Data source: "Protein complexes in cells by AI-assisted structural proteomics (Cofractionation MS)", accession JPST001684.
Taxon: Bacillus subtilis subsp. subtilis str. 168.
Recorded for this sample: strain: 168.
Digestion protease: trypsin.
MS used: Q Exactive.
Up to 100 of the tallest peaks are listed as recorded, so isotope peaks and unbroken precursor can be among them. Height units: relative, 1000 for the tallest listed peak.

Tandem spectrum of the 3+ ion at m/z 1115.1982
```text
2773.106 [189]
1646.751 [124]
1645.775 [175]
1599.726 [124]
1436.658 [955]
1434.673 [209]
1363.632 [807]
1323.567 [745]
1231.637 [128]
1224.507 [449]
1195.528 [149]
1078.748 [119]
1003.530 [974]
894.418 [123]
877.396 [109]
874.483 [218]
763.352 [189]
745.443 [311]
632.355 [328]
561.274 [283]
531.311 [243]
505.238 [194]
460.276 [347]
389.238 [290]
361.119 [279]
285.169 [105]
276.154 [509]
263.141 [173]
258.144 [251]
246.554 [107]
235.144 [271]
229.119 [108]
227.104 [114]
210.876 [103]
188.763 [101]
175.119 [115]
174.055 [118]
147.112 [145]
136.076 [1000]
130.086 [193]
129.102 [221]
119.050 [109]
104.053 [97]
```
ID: QRFEAMNW[+31.9898]EVLYVEDGNNIEELTAAIEK
Estimated confidence: highly likely, 85%
Elemental formula: C146H223N37O51S
Theoretical neutral mass: 3342.5714 Da
Precursor error: +0.4 ppm
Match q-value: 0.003
Protein: Transketolase (tkt, P45694)
Taxon: Bacillus subtilis
Residues the ladder does not order: Q1-R2, F3-E4, A5-M6, W8-E9, E14-I19
Identified fragments: 147.112: y1, 276.154: y2, 389.238: y3, 460.276: y4, 531.311: y5, 632.355: y6, 745.443: y7, 874.483: y8, 1003.530: y9, 1645.775: y15, 285.169: b2, 561.274: b4, 763.352: b6, 877.396: b7, 1224.507: b9, 1323.567: b10, 1436.658: b11, 1599.726: b12, 129.102: y1-H2O, 130.086: y1-NH3, 258.144: y2-H2O, 229.119: int EV, 104.053: immonium M, 136.076: immonium Y